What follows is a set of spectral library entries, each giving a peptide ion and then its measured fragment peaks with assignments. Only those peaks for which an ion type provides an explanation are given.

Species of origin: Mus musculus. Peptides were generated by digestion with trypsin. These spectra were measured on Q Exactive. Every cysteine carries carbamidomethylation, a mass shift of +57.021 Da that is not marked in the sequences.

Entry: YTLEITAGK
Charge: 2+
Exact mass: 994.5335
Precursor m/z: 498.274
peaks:
130.087;428 = y1-NH3,
136.076;9999 = Imm-Y,
147.113;602 = y1,
186.124;427 = y2-H2O,
187.144;1568 = int TL-CO,
197.129;2666 = int TL-H2O,
204.134;2370 = y2,
215.140;2600 = int TL,
225.124;1240 = int LE-H2O,
237.124;6176 = a2,
243.134;1925 = int LE,
247.108;2112 = b2-H2O,
265.118;1835 = b2,
275.172;3488 = y3,
326.171;1509 = int TLE-H2O,
344.182;608 = int TLE,
360.191;481 = b3-H2O,
376.219;4533 = y4,
415.218;348 = int EITA,
457.268;365 = int TLEI,
489.303;3630 = y5,
618.348;4013 = y6,
713.419;407 = y7-H2O,
731.430;6991 = y7,
832.478;2043 = y8
$$$$
P(correct): 99%

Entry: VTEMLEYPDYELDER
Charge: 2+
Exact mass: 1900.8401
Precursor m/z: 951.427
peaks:
175.119;638 = y1,
183.113;1138 = b2-H2O,
231.098;679 = int TE,
304.161;4379 = y2,
312.156;2685 = b3-H2O,
330.165;1833 = b3,
362.137;818 = int TEM,
374.175;913 = int EML,
461.209;774 = b4,
532.271;604 = y4,
824.379;3484 = y6,
1036.457;9999 = y8,
1199.521;5239 = y9,
1328.560;3413 = y10,
1441.646;1109 = y11
$$$$
P(correct): 99%